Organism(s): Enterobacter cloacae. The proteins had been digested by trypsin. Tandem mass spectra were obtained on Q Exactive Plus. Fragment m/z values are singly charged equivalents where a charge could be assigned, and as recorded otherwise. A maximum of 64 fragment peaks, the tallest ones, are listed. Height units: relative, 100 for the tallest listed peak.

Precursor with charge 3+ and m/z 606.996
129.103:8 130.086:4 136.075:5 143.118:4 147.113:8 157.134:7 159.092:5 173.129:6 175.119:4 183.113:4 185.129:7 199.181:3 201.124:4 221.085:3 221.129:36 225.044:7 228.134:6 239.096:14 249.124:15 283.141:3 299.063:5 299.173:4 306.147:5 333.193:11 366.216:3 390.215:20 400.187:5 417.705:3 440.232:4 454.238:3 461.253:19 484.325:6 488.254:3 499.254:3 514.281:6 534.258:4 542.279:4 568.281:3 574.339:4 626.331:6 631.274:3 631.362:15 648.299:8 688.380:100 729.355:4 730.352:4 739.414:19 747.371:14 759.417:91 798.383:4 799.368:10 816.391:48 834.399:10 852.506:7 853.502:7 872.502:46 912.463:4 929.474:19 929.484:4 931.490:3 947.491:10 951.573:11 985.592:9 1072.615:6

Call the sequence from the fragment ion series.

The precursor sits at m/z 606.996 with charge 3+, so the neutral mass is 1817.966 Da.

y ions: C-terminus first, starting mass water plus a proton (19.018):
y1 147.113: +128.095 = K
y2 333.193: +186.080 = W
y3 390.215: +57.022 = G
y4 461.253: +71.038 = A
y5 574.339: +113.086 = L/I
y6 631.362: +57.023 = G
y7 688.380: +57.018 = G
y8 759.417: +71.037 = A
y9 872.502: +113.085 = L/I
y10 985.592: +113.090 = L/I
y11 1072.615: +87.023 = S
Going from the last y ion to the whole peptide (MH+): 746.36 = a gap, left open

From a start of one proton (1.007), the b ions read from the N-terminal end:
b2 249.124: +248.117 = maybe F + T; order not shown
b3 306.147: +57.023 = G
b5 534.258: +228.111 = maybe D + L/I, or E + V, or M + P; order not shown
b6 648.299: +114.041 = N
b7 747.371: +99.072 = V
b8 834.399: +87.028 = S
b9 947.491: +113.092 = L/I

Putting the steps together: {248.117}G{228.111}NVSLLAGGLAGWK. This is not a full sequence. Mass does not tell L from I, so L stands for either.

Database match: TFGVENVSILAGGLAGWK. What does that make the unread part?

248.117 = TF (calculated 248.116)
228.111 = VE (calculated 228.111)
The peptide's calculated mass is 1817.968 Da.

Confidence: very strong
Ion assignments:
- y1-H2O, 129.10
- y1-NH3, 130.09
- y1, 147.11
- int(LA-CO), 157.13
- W immonium, 159.09
- int(SI-CO), 173.13
- int(SI-H2O), 183.11
- int(LA), 185.13
- int(SI), 201.12
- a2, 221.13
- int(GGL), 228.13
- b2, 249.12
- int(LAGG), 299.17
- b3, 306.15
- y2, 333.19
- y3, 390.22
- int(GVEN), 400.19
- y4, 461.25
- b5, 534.26
- y5, 574.34
- b6-NH3, 631.27
- y6, 631.36
- b6, 648.30
- y7, 688.38
- b7-H2O, 729.36
- b7-NH3, 730.35
- b7, 747.37
- y8, 759.42
- b8-H2O, 816.39
- b8, 834.40
- y9, 872.50
- b9-H2O, 929.47
- b9, 947.49
- y10, 985.59
- y11, 1072.62